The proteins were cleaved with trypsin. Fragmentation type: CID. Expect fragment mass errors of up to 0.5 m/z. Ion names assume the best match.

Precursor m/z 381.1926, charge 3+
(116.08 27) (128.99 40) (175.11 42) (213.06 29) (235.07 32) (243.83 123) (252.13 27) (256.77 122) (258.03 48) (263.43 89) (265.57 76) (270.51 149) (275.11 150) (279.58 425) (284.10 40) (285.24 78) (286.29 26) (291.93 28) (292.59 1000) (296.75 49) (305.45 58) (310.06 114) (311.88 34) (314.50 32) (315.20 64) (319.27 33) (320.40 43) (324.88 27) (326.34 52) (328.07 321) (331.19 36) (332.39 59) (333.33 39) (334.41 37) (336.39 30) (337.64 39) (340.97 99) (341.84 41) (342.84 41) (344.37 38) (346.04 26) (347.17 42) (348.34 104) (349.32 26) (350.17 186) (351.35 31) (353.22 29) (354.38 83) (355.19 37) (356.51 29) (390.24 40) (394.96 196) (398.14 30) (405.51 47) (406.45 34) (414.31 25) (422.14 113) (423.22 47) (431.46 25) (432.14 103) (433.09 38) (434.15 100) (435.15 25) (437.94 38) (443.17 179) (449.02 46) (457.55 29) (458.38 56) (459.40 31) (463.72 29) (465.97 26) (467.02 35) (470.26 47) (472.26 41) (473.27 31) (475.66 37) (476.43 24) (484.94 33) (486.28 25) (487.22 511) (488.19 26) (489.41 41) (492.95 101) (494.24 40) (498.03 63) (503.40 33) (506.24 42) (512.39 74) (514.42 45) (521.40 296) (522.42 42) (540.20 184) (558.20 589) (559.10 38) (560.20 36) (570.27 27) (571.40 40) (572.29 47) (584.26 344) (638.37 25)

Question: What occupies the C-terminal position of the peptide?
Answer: Lysine, symbol K.

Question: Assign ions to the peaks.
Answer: 275.11 is y2 | 487.22 is y4 | 584.26 is y5 | 292.59 is y5++ | 350.17 is y6++ | 315.20 is b3 | 443.17 is b5 | 558.20 is b6 | 279.58 is b6++ | 328.07 is b7++ | 434.15 is b9++ | 540.20 is b6-H2O | 488.19 is y4 M+1 | 559.10 is b6 M+1

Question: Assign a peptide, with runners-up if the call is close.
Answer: SRAGADPPDQK
Estimated probability: 99%

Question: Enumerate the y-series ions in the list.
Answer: y2, y4, y5 and y6.

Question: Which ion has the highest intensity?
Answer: That peak, m/z 292.59, is y5++: the last 5 residues (PPDQK), charge 2+.